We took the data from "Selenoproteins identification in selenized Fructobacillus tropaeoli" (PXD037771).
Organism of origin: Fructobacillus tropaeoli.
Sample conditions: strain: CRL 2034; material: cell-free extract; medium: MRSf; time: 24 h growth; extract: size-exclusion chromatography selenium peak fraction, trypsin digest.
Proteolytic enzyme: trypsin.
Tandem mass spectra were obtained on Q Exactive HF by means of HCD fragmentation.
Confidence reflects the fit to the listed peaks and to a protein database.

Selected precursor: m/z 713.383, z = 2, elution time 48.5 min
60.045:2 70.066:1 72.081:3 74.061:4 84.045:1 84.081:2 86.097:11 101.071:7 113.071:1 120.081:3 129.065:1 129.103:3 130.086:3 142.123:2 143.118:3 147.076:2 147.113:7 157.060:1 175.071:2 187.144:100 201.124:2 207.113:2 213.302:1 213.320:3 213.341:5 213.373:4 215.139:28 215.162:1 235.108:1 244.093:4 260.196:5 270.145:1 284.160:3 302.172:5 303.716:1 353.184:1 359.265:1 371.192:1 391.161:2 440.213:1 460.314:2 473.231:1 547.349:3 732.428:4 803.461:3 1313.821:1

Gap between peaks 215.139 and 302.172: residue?
For a gap of 87.033, the match is serine (S), with residue mass 87.032.

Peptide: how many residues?
The peptide has 14 residues.

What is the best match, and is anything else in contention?
TISSSFAGQSTVIK
Confidence: 99%

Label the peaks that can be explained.
mz,ion
60.045,imm. S
72.081,imm. V
74.061,a1
84.045,imm. Q-17
84.081,imm. K-17
86.097,imm. L/I
101.071,imm. Q
120.081,imm. F
129.065,AG internal
129.103,y1-18
130.086,y1-17
147.076,SS-28 internal
147.113,y1
157.060,SS-18 internal
175.071,SS internal
187.144,a2
201.124,IS internal
207.113,SF-28 internal
215.139,b2
235.108,SF internal
260.196,y2
284.160,b3-18
302.172,b3
359.265,y3
371.192,b4-18
460.314,y4
547.349,y5
732.428,y7
803.461,y8

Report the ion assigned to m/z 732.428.
The annotation at m/z 732.428 is y7, which stands for the last 7 residues (GQSTVIK), charge 1+.

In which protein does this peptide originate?
Permease component (YadH) (R53137_KAKDMLNK_01184, A0ABN9YVI7), residues 224 to 237 (shared; other genes: 1).